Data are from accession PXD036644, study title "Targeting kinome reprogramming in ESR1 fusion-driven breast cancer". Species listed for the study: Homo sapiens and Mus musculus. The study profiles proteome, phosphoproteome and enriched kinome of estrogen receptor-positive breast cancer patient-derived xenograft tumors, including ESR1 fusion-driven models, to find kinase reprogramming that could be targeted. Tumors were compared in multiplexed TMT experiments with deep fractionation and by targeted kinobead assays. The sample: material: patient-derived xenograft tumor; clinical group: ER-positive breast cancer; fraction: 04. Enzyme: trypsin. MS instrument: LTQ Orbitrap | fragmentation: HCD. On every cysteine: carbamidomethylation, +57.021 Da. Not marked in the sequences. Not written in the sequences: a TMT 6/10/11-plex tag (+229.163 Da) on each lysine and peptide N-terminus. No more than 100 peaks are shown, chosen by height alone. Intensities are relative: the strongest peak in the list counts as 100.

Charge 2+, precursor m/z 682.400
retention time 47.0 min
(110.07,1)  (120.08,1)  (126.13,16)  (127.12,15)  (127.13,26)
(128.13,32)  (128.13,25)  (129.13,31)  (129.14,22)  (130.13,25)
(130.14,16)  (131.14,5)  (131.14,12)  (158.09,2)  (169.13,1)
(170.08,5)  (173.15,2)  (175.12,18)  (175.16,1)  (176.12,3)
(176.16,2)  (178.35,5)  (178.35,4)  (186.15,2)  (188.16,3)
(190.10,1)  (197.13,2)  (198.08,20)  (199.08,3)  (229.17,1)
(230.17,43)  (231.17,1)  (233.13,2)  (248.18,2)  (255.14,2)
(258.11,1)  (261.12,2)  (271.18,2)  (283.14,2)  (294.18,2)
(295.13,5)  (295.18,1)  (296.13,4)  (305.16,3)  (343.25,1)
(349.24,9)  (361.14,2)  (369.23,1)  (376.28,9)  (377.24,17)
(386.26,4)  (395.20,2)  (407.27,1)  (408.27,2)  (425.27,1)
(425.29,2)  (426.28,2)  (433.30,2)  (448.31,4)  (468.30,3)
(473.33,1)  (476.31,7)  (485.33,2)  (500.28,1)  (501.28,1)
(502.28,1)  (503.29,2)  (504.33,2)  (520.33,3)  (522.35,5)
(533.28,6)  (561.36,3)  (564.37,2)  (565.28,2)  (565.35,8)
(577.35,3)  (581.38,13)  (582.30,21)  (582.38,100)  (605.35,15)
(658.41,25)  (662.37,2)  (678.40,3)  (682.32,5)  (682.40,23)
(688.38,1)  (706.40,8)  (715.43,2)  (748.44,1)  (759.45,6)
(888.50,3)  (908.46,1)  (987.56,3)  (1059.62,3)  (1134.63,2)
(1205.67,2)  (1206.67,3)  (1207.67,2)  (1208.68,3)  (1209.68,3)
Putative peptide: FVETPGQK (high, 99%)
Modifications: only the fixed ones | Molecular formula: C57[13C]8H104N12[15N]2O17 | Explained intensity: 56% | Backbone bonds with an ion: 7 of 7 | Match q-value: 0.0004 | Species: Homo sapiens | Measured neutral mass: 1362.785 Da | Order not fixed by the main ion series: none
Labelled peaks: 120.08 imm F | 126.13 reporter ion | 127.12 reporter ion | 127.13 reporter ion | 128.13 reporter ion | 128.13 reporter ion | 129.13 reporter ion | 129.14 reporter ion | 130.13 reporter ion | 130.14 reporter ion | 131.14 reporter ion | 131.14 reporter ion | 230.17 intact tag | 231.17 intact tag isotope | 283.14 internal PGQ | 349.24 a1 | 376.28 y1 | 377.24 b1 | 448.31 a2 | 476.31 b2 | 504.33 y2 | 561.36 y3 | 577.35 a3 | 605.35 b3 | 658.41 y4 | 678.40 a4 | 682.40 precursor++ | 688.38 b4-H2O | 706.40 b4 | 759.45 y5 | 888.50 y6 | 987.56 y7